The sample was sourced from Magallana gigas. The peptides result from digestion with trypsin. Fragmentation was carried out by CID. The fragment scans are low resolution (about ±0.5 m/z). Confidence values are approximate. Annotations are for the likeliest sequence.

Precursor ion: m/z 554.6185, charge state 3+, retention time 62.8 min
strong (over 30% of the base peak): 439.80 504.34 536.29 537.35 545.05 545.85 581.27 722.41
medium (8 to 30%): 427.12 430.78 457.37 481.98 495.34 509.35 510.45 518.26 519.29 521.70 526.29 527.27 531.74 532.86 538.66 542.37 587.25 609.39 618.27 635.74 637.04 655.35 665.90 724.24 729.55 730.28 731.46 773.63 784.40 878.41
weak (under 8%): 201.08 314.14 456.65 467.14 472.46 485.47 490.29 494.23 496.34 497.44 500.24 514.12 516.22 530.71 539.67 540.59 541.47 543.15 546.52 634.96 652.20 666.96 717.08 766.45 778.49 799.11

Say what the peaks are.
201.08,b2
314.14,b3
427.12,b4
439.80,y8^2
504.34,y9^2
542.37,b5
618.27,y11^2
655.35,b6
724.24,y6
731.46,y13^2
766.45,b7-H2O
784.40,b7
878.41,y8

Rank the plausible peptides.
#1 SILIDLEPGTM[+15.9949]DSVR (confidence 0.99)

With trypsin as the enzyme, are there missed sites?
No missed cleavages.